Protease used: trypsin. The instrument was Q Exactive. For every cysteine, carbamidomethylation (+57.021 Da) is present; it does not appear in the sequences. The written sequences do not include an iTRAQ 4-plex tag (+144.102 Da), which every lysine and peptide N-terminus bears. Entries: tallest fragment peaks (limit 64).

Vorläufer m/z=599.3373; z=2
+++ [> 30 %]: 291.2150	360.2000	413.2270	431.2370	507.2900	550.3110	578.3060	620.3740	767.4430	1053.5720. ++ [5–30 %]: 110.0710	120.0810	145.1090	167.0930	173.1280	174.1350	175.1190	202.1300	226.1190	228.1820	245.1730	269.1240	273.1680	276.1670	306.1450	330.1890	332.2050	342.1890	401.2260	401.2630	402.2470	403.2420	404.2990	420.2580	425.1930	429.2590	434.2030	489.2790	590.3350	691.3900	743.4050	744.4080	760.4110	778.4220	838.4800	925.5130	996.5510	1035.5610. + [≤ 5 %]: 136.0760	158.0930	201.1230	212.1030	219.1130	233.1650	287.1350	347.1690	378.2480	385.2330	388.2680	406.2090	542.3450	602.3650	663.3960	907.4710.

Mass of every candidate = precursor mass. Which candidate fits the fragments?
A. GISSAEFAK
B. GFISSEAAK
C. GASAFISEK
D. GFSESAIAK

GASAFISEK, option C. The counts of b and y ions that match are 6 for A, 4 for B, 16 for C and 4 for D.

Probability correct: 0.99
Identified fragments:
120.0810 → imm F
145.1090 → whole tag
173.1280 → int IS-CO
174.1350 → a1
201.1230 → int IS
202.1300 → b1
219.1130 → int AF
245.1730 → a2
273.1680 → b2
291.2150 → y1
306.1450 → int SAF
332.2050 → a3
342.1890 → b3-H2O
360.2000 → b3
402.2470 → y2-H2O
403.2420 → a4
413.2270 → b4-H2O
420.2580 → y2
431.2370 → b4
489.2790 → y3-H2O
507.2900 → y3
550.3110 → a5
578.3060 → b5
590.3350 → p-H2O++
602.3650 → y4-H2O
620.3740 → y4
663.3960 → a6
691.3900 → b6
760.4110 → b7-H2O
767.4430 → y5
778.4220 → b7
838.4800 → y6
907.4710 → b8
925.5130 → y7
996.5510 → y8